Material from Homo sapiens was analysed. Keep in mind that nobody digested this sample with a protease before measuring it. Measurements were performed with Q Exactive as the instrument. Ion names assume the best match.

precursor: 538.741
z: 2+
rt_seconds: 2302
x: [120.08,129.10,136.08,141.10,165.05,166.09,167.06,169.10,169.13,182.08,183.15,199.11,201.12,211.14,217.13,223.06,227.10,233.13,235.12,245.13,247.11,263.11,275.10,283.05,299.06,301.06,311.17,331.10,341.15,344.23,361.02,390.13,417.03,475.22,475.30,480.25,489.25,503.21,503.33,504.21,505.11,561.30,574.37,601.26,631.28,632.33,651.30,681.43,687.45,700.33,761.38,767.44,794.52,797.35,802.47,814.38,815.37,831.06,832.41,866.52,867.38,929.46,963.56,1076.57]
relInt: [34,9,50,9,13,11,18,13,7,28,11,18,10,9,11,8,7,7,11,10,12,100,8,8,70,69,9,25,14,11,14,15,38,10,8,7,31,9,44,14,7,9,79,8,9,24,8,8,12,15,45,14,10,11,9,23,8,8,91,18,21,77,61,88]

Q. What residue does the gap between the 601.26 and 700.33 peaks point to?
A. Delta = 99.07; match: valine (V) (residue mass 99.07).

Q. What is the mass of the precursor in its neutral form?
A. In daltons, 1075.467, from (m/z − 1.00728) × 2.

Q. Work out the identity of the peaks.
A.
m/z 263.11: y2
m/z 504.21: b4
m/z 601.26: b5
m/z 700.33: b6
m/z 814.38: b7
m/z 199.11: y2-CH4SO
m/z 797.35: b7-NH3
m/z 233.13: a2
m/z 136.08: imm Y

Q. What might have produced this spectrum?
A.
1. YPENPVNPM[+15.9949] 95%

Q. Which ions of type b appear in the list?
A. b4, b5, b6 and b7.

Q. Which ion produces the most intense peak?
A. m/z 263.11 is assigned as y2, that is, the last 2 residues (PM), charge 1+.